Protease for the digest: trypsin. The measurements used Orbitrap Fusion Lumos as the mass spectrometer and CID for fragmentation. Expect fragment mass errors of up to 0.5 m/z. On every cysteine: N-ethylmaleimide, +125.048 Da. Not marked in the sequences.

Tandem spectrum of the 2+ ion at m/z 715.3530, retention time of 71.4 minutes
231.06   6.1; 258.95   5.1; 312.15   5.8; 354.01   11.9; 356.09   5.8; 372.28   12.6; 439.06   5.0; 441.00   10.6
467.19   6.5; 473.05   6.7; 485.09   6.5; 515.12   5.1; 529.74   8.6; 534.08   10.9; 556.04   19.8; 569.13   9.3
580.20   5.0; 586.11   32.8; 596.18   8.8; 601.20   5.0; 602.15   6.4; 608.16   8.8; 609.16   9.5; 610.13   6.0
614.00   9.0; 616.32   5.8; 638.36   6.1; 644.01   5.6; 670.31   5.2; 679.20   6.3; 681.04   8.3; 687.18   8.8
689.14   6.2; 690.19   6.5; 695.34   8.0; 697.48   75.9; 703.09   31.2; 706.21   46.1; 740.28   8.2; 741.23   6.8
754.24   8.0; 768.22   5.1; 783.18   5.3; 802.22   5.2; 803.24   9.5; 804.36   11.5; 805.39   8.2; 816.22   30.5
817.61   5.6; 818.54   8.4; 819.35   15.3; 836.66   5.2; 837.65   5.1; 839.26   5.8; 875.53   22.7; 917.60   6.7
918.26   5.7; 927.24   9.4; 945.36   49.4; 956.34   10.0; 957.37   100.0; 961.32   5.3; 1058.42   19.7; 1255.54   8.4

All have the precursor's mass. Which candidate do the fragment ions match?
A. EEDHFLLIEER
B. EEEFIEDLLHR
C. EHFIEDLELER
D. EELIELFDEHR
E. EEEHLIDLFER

The peptide is EELIELFDEHR (D).

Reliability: firm, 99%
Peak annotations:
231.06 a2
258.95 b2
312.15 y2
354.01 b3-H2O
441.00 y3
467.19 b4-H2O
473.05 y7++
485.09 b4
529.74 y8++
556.04 y4
586.11 y9++
596.18 b5-H2O
614.00 b5
703.09 y5
706.21 prec-H2O++
816.22 y6
927.24 y7-H2O
945.36 y7
961.32 a8
1058.42 y8
1255.54 b10